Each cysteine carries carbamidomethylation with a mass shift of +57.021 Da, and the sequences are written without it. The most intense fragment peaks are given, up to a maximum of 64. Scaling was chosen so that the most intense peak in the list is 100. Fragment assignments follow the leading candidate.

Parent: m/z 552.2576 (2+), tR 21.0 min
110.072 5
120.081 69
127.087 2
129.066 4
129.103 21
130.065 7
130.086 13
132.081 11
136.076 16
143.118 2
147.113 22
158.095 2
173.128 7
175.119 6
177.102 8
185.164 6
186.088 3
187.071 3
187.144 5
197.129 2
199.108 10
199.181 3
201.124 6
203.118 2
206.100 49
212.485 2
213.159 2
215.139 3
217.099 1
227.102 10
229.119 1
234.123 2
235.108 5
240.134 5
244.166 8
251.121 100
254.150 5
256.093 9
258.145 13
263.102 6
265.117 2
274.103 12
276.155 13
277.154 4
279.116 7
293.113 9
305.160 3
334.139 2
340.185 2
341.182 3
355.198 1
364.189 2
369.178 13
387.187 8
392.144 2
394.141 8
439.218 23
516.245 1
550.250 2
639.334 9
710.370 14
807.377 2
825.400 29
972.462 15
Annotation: 251.121 a2, 120.081 immonium F, 825.400 y7, 439.218 y3, 147.113 y1, 129.103 y1-H2O, 136.076 immonium Y, 972.462 y8, 710.370 y6, 130.086 y1-NH3, 258.145 y2-H2O, 276.155 y2, 274.103 int DAS, 256.093 int DAS-H2O, 293.113 int YE, 639.334 y5, 387.187 int DASL, 394.141 b3, 279.116 b2, 173.128 int SL-CO, 201.124 int SL, 263.102 int FD, 235.108 int FD-CO, 277.154 int LY, 187.071 int DA, 334.139 int FDA, 265.117 int YE-CO, 364.189 int SLY
Candidate peptides:
- MFDASLYEK (99%)
Elemental formula: C50H74N10O16S; Calculated monoisotopic mass: 1102.5005 Da; Share of listed intensity explained: 70%; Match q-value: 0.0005; Measured neutral mass: 1102.501 Da; Stretches of unproven order: S5-L6

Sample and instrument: Proteins were cut into peptides with trypsin. Acquisition instrument: Q Exactive.